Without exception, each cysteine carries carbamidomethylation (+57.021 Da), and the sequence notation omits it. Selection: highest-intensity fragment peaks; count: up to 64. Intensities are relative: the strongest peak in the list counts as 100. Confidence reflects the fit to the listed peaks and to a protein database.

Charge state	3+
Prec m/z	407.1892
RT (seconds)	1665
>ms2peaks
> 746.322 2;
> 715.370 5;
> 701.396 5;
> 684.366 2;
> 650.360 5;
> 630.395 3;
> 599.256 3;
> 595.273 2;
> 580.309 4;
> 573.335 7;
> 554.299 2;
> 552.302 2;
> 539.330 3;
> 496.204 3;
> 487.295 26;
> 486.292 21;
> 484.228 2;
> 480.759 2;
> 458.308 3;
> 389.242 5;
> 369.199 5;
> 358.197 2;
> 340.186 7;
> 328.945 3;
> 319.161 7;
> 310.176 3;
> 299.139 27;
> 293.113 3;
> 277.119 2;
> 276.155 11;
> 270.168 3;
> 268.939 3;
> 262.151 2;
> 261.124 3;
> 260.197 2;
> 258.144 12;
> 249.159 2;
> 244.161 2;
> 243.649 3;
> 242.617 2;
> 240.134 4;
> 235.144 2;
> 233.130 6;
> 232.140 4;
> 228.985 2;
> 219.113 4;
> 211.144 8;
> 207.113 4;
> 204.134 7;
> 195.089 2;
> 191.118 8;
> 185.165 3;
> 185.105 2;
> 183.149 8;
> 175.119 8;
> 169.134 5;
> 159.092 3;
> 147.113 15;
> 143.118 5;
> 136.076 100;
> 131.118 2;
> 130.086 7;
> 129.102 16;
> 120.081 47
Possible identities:
#1 M(ox)LVNFDDHGR (prob. 99%)
Modifications: oxidation on M1
Mass error: +0.5 ppm
Share of listed intensity explained: 17%
Backbone bonds with an ion: 7 of 9
Stretches of unproven order: M1-L2, V3-N4
Ion assignments:
ion	m/z
Imm-F	120.08
y1	175.12
y3(2+)	185.11
y2	232.14
a2	233.13
y4(2+)	242.62
b2	261.12
y3	369.20
y4	484.23
y5	599.26
y6	746.32

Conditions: Conditions of this sample: organism: Metallosphaera javensis; material: whole cells; treatment: none (host monoculture). The sample was digested using trypsin. Spectra were acquired by HCD fragmentation; the instrument was Orbitrap Exploris 480.